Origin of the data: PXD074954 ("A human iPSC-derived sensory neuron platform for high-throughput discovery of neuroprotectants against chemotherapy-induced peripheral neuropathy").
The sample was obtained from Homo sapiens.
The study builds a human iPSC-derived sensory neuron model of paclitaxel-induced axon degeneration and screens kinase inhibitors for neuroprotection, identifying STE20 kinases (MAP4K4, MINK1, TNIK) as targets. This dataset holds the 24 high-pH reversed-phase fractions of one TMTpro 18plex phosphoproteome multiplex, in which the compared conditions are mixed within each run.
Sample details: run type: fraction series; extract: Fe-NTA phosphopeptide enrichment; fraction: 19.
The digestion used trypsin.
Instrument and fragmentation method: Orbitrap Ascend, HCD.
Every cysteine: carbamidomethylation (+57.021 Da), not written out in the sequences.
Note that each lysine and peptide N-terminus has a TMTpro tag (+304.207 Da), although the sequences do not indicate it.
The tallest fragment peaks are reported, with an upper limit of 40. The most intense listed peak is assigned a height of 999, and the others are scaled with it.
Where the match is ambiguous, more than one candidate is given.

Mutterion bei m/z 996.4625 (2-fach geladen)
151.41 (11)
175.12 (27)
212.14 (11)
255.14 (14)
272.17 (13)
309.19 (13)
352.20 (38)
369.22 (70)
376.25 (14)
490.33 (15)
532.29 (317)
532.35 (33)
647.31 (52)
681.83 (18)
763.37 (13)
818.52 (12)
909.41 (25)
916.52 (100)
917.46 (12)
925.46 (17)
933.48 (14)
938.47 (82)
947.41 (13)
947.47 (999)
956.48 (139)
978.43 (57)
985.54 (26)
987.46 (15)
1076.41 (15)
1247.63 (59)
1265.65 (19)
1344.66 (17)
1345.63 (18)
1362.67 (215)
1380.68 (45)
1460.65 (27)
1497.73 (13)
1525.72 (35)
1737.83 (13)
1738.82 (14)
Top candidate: ARPATDS(+79.97)FDDYPPR, probability 99%
Formula: C78[13C]7H128N21[15N]2O30P; Monoisotopic mass: 1990.9111 Da; Precursor error: -0.3 ppm; Bonds covered: 9 of 13; Neutral mass: 1990.910 Da; Stretches of unproven order: P3-D6, F8-D9
Ions assigned:
y1: 175.12
y2-NH3: 255.14
y2: 272.17
y3-NH3: 352.20
y3: 369.22
b1: 376.25
y4: 532.29
b2: 532.35
y5: 647.31
b10-H3PO4++: 681.83
b11-H3PO4++: 763.37
y7: 909.41
b6: 916.52
p-H3PO4++: 947.47
y8-H3PO4: 978.43
b7-H3PO4: 985.54
p-H2O++: 987.46
y8: 1076.41
b9-H3PO4: 1247.63
b10-H3PO4: 1362.67
b10: 1460.65
b11-H3PO4: 1525.72